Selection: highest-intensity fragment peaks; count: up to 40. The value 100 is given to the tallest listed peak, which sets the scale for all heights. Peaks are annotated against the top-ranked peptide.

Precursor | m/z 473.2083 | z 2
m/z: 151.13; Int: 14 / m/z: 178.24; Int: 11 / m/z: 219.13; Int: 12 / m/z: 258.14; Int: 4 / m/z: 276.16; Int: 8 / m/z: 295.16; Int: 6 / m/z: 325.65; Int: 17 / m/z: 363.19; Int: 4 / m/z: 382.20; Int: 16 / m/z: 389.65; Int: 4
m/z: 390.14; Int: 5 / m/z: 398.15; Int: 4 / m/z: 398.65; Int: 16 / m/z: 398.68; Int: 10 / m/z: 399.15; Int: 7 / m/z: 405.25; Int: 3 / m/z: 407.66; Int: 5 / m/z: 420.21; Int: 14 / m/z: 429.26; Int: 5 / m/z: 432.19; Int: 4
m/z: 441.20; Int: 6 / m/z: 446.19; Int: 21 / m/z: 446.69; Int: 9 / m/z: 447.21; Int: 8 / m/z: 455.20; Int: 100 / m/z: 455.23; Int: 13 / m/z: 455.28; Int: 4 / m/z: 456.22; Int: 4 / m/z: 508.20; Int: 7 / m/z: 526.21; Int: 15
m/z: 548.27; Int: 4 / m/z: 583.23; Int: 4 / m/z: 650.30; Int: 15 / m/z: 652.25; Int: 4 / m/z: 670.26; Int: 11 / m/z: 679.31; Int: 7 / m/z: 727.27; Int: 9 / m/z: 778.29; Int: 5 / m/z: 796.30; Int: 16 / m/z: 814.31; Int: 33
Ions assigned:
219.13: y2
276.16: y3
363.19: y4
420.21: y5
548.27: y6
679.31: y7
398.15: b3
526.21: b4
583.23: b5
670.26: b6
727.27: b7
814.31: b8
407.66: b8^2
258.14: y3-H2O
508.20: b4-H2O
652.25: b6-H2O
796.30: b8-H2O
398.65: b8-H2O^2
399.15: b8-NH3^2
Proposed sequence: EHMQGSGSL [99%]
Formula: C37H60N12O15S
Theoretical neutral mass: 944.4022 Da
Explained intensity: 40%
Backbone bonds with an ion: 7 of 8
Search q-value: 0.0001
Protein match: E3 ubiquitin-protein ligase RNF213 (RNF213, Q63HN8)
Species: Homo sapiens
Order not shown by the fragments: E1-H2

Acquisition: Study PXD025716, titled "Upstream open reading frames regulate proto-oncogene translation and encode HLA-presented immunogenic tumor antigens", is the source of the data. Sample organism: Homo sapiens. Recorded for this sample: material: CD34-enriched hematopoietic progenitor cells from mobilized blood; clinical group: benign (no hematological malignancy); extract: HLA class I peptides (W6/32 immunoaffinity); method: nano-LC-MS/MS, Orbitrap Fusion Lumos, CID, positive. Digestion enzyme: none used. MS/MS fragmentation: CID.